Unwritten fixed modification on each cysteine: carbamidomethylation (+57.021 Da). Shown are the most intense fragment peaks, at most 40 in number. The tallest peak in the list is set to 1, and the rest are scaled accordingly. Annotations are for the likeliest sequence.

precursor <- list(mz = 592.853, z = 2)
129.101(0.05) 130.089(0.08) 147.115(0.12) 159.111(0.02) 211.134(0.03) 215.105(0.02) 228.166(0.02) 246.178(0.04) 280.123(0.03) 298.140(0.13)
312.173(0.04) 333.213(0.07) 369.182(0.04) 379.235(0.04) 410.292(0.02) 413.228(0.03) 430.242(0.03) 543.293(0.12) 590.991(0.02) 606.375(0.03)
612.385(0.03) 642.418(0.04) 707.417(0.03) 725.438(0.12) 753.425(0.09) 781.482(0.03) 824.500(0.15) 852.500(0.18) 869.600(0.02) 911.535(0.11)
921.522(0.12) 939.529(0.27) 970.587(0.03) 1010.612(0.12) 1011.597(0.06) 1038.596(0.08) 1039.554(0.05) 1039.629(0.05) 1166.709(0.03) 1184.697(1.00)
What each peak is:
129.10: y1-H2O
130.09: y1-NH3
147.12: y1
215.11: b2
246.18: y2
298.14: b3-H2O
333.21: y3
369.18: b4-H2O
430.24: int. TTAR
543.29: b5
642.42: y6
753.43: b7
781.48: y7-NH3
824.50: a8
852.50: b8
911.54: a9
921.52: b9-H2O
939.53: b9
970.59: y9
1038.60: b10
1184.70: precursor
Peptide: [Acetyl]-ATTARPLVSVK (0.99)
Intensity explained: 78% | Bonds covered: 6 of 10 | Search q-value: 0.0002 | Precursor neutral mass: 1183.691 Da

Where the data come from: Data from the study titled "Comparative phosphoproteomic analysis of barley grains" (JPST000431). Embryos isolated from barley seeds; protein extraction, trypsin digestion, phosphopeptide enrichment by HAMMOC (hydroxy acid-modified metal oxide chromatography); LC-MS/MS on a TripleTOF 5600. Experimental condition: organism: Hordeum vulgare; material: seed embryo; extract: phosphopeptide enrichment (HAMMOC). Proteolysis was carried out with trypsin. The measurements were made on TripleTOF 5600.